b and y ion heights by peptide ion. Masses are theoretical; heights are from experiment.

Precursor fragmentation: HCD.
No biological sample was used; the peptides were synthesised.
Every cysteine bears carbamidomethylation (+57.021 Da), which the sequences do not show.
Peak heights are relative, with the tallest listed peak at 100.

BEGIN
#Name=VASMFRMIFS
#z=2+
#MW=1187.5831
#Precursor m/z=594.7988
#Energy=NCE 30
m/z;Abundance;Annotation
106.050;12;y1
171.113;69;b2
253.118;68;y2
258.145;22;b3
346.681;6;b6^2
366.202;1;y3
389.185;2;b4
412.201;8;b7^2
466.230;1;y7^2
468.743;2;b8^2
509.746;1;y8^2
536.254;4;b5
542.278;1;b9^2
653.344;9;y5
692.355;8;b6
800.412;32;y6
823.395;27;b7
931.453;18;y7
936.479;58;b8
1018.485;100;y8
1083.548;8;b9
1089.522;29;y9
END

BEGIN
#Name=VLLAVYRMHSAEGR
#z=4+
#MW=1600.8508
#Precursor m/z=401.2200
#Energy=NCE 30
m/z;Abundance;Annotation
175.119;9;y1
213.160;6;b2
232.140;13;y2
326.244;1;b3
361.183;3;y3
402.533;1;y10^3
426.212;4;y11^3
432.220;3;y4
463.907;3;y12^3
472.230;3;y8^2
519.252;10;y5
553.762;26;y9^2
603.296;48;y10^2
638.814;100;y11^2
656.311;3;y6
695.356;17;y12^2
787.352;3;y7
END

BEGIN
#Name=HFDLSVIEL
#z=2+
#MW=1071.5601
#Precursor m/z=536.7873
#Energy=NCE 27
m/z;Abundance;Annotation
132.102;24;y1
261.145;15;y2
285.135;7;b2
350.177;3;b6^2
374.229;6;y3
400.162;4;b3
406.719;5;b7^2
471.240;1;b8^2
513.246;12;b4
600.278;19;b5
699.346;100;b6
812.430;60;b7
941.473;28;b8
END

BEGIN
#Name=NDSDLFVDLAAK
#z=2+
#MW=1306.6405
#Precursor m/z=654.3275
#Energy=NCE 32
m/z;Abundance;Annotation
147.113;43;y1
218.150;15;y2
230.077;81;b2
289.187;24;y3
317.109;13;b3
402.271;37;y4
432.136;29;b4
517.298;40;y5
616.366;57;y6
763.435;100;y7
876.519;37;y8
991.546;33;y9
1078.578;56;y10
END

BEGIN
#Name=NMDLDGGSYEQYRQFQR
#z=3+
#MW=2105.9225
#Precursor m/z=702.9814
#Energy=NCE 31
m/z;Abundance;Annotation
175.119;5;y1
246.091;19;b2
303.178;1;y2
361.118;17;b3
450.246;1;y3
474.202;2;b4
513.267;5;y7^2
577.789;1;y8^2
578.305;2;y4
589.229;1;b5
659.320;4;y9^2
731.347;12;y11^2
759.858;81;y12^2
817.371;71;y13^2
873.913;50;y14^2
931.427;100;y15^2
996.947;4;y16^2
END

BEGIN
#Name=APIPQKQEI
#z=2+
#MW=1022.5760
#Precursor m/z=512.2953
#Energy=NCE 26
m/z;Abundance;Annotation
132.102;4;y1
169.097;32;b2
261.145;1;y2
282.181;28;b3
371.708;14;y6^2
379.234;1;b4
389.203;1;y3
428.250;9;y7^2
446.748;12;b8^2
476.777;8;y8^2
507.293;2;b5
517.298;5;y4
635.388;2;b6
645.357;2;y5
742.409;100;y6
763.446;3;b7
855.493;11;y7
892.489;7;b8
952.546;1;y8
END

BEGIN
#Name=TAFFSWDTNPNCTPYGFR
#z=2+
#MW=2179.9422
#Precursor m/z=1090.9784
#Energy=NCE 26
m/z;Abundance;Annotation
173.092;4;b2
175.119;7;y1
320.160;21;b3
322.187;3;y2
379.209;10;y3
467.229;6;b4
542.272;1;y4
554.261;7;b5
639.325;50;y5
740.373;23;y6
814.352;2;y13^2
855.367;8;b7
857.868;3;y14^2
900.403;11;y7
931.402;5;y15^2
956.415;11;b8
1004.936;4;y16^2
1014.446;6;y8
1070.458;12;b9
1111.499;100;y9
1225.542;22;y10
1326.590;19;y11
1441.584;21;b12
1441.616;21;y12
1627.696;7;y13
1714.728;7;y14
END

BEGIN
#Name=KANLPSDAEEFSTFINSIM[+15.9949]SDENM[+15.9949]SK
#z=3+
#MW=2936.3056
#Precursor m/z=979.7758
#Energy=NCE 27
m/z;Abundance;Annotation
147.113;16;y1
200.139;11;b2
234.145;28;y2
381.180;15;y3
427.266;46;b4
487.184;9;y8^2
495.223;24;y4
528.254;16;b10^2
587.242;8;y10^2
601.788;21;b11^2
624.266;18;y5
644.263;11;y11^2
695.828;7;b13^2
700.805;8;y12^2
739.293;25;y6
769.362;10;b14^2
797.415;19;b8
825.904;10;b15^2
826.325;59;y7
926.442;49;b17^2
926.458;49;b9
973.360;100;y8
1055.500;76;b10
1056.501;39;b19^2
1086.444;41;y9
1173.476;39;y10
1202.569;49;b11
1287.519;86;y11
1289.601;12;b12
1390.649;31;b13
1400.603;27;y12
1537.717;27;b14
1650.801;10;b15
1764.844;9;b16
END

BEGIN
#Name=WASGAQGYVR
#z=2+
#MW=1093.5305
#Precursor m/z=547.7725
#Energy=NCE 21
m/z;Abundance;Annotation
175.119;3;y1
258.124;51;b2
274.187;3;y2
311.669;1;y5^2
345.156;11;b3
347.188;1;y6^2
402.177;2;b4
419.214;9;y8^2
437.251;1;y3
454.733;4;y9^2
473.214;5;b5
494.272;13;y4
601.273;3;b6
622.331;13;y5
658.294;1;b7
693.368;5;y6
750.389;19;y7
821.358;1;b8
837.421;100;y8
908.458;20;y9
920.426;1;b9
END

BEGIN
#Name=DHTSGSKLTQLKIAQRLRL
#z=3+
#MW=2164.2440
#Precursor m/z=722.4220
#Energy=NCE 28
m/z;Abundance;Annotation
132.102;7;y1
253.093;57;b2
354.141;17;b3
705.391;5;b13^2
726.972;7;y12^2
834.536;8;y14^2
863.047;29;y15^2
906.562;72;y16^2
957.086;100;y17^2
1017.582;10;b18^2
END